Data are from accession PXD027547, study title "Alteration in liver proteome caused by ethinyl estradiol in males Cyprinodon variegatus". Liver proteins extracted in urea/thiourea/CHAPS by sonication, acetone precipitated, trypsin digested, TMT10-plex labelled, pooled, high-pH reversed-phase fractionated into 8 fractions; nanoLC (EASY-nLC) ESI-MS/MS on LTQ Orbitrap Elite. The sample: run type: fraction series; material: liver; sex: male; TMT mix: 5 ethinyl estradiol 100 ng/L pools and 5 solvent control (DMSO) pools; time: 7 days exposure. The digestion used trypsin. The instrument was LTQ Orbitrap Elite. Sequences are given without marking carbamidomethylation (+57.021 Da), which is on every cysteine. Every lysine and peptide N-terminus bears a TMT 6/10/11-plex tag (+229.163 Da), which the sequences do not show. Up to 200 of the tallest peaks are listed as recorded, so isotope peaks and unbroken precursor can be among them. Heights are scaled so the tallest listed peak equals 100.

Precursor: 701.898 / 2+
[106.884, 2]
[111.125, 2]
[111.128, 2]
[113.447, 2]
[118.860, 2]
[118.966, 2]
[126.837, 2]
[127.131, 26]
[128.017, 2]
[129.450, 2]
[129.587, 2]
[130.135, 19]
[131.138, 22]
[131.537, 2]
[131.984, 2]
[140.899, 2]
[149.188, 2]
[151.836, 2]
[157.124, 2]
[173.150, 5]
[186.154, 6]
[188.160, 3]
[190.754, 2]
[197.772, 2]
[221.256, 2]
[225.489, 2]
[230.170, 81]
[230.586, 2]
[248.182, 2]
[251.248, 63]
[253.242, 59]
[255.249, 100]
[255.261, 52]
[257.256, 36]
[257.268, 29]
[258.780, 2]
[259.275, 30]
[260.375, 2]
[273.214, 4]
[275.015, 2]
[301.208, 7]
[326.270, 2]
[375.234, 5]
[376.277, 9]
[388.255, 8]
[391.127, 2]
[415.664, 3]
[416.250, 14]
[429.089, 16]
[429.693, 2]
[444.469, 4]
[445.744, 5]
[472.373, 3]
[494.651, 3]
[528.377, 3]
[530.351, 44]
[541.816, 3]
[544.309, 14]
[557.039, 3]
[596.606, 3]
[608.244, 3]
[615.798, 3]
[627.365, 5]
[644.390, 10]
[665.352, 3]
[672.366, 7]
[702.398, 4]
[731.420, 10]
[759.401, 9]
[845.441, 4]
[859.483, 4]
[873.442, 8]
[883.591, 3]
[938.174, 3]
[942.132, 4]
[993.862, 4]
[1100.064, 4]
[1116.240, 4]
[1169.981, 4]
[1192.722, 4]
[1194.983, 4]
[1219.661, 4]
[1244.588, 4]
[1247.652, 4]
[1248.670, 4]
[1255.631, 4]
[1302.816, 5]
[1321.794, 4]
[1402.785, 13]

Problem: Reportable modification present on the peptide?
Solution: None to report.

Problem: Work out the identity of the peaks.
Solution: reporter at 127.13; reporter at 130.14; reporter at 131.14; cleaved tag at 230.17; y1+ at 376.28; a1+ at 388.26; b1+ at 416.25; y3+ at 530.35; b2+ at 544.31; y4-NH3+ at 627.37; y4+ at 644.39; b3+ at 672.37; y5+ at 731.42; b4+ at 759.40; y6+ at 859.48; b5+ at 873.44; precursor+ at 1402.79

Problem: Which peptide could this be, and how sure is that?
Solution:
#1 WQQSNPGK, probability 99%

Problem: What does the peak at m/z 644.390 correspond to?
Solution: At m/z 644.390: y4+, corresponding to the last 4 residues (NPGK), charge 1+.

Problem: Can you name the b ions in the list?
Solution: b1, b2, b3, b4 and b5.

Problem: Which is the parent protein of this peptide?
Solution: Interleukin-18-like (A0A3Q2CCJ7), residues 152 to 159.

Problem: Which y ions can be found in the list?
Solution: y1, y3, y4, y5 and y6.